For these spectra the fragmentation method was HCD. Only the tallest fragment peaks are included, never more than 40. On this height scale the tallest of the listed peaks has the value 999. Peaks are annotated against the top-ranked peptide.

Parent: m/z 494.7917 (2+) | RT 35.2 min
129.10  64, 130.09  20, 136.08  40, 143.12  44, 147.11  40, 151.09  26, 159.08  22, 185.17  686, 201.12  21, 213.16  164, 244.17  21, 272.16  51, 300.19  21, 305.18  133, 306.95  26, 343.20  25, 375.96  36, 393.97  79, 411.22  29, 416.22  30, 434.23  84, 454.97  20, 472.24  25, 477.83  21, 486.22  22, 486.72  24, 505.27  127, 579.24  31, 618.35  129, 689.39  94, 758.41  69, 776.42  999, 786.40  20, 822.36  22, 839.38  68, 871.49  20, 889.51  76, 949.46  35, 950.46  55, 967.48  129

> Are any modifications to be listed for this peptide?
None.

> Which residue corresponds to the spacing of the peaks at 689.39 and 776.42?
The gap comes to 87.03. The residue that fits is serine (S), residue mass 87.03.

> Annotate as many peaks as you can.
y1 +K: 147.11
y3 +GT: 305.18
y4 +E: 434.23
y5 +A: 505.27
y6 +L: 618.35
y7 +A: 689.39
y8 +S: 776.42
y9 +I: 889.51
b2 +VI: 213.16
b3 +S: 300.19
y1-H2O: 129.10
y1-NH3: 130.09
y4-H2O: 416.22
y8-H2O: 758.41
y9-H2O: 871.49
a2: 185.17
int. SA: 159.08
int. IS: 201.12
int. ISA: 272.16
int. SALA: 343.20

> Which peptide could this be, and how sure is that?
- VISALAEGTK (99%)